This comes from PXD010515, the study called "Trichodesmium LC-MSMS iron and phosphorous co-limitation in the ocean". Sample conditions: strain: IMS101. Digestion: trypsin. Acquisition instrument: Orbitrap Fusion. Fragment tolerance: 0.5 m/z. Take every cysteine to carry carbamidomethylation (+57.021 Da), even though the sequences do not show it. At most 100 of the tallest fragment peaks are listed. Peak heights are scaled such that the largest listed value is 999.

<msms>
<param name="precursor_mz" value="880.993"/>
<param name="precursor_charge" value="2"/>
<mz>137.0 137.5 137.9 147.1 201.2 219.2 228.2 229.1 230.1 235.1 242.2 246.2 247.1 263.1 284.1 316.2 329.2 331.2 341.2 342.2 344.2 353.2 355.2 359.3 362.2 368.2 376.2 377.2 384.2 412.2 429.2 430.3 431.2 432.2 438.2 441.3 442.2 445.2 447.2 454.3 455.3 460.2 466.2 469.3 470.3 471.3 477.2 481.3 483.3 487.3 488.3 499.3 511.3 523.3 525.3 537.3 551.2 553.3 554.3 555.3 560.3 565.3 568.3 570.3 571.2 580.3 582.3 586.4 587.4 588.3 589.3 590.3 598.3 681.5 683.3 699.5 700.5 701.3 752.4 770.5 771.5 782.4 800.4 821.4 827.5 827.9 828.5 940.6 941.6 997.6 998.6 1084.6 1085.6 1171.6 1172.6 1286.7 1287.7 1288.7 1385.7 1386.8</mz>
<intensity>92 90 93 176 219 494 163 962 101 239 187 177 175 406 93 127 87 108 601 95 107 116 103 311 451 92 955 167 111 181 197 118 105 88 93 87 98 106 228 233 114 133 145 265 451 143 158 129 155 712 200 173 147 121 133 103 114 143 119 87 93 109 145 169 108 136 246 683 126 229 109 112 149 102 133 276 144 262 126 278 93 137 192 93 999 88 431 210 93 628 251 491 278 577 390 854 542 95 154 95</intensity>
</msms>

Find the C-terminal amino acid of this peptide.
Lysine, i.e. K.

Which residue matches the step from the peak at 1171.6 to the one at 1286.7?
The distance between the peaks is 115.1, which fits the residue mass of aspartate (D), 115.0.

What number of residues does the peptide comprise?
Peptide length = 17 residues.

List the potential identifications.
IDFVDSSGLGALVQLVK [99%]

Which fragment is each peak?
{"y_1+": 147.1, "y_2+": 246.2, "y_3+": 359.3, "y_4+": 487.3, "y_5+": 586.4, "y_6+": 699.5, "y_7+": 770.5, "y_8+": 827.5, "y_9+": 940.6, "y_10+": 997.6, "y_10++": 499.3, "y_11+": 1084.6, "y_12+": 1171.6, "y_13+": 1286.7, "y_14+": 1385.7, "b_2+": 229.1, "b_3+": 376.2, "b_5+": 590.3, "b_8+": 821.4, "y_2-H2O+": 228.2, "y_3-H2O+": 341.2, "y_4-H2O+": 469.3, "y_6-H2O+": 681.5, "a_2+": 201.2, "a_4+": 447.2, "b_3+ isotope": 377.2, "y_4+ isotope": 488.3, "y_5+ isotope": 587.4, "y_6+ isotope": 700.5, "y_7+ isotope": 771.5, "y_9+ isotope": 941.6, "y_10+ isotope": 998.6, "y_11+ isotope": 1085.6, "y_12+ isotope": 1172.6, "y_13+ isotope": 1287.7, "y_14+ isotope": 1386.8}

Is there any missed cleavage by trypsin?
Missed cleavages: none.

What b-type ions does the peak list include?
b2, b3, b5 and b8.

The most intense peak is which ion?
That's y_8+ at m/z 827.5, in other words the last 8 residues (GALVQLVK), charge 1+.

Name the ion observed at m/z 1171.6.
The peak at m/z 1171.6 is y_12+: the last 12 residues (SSGLGALVQLVK), charge 1+.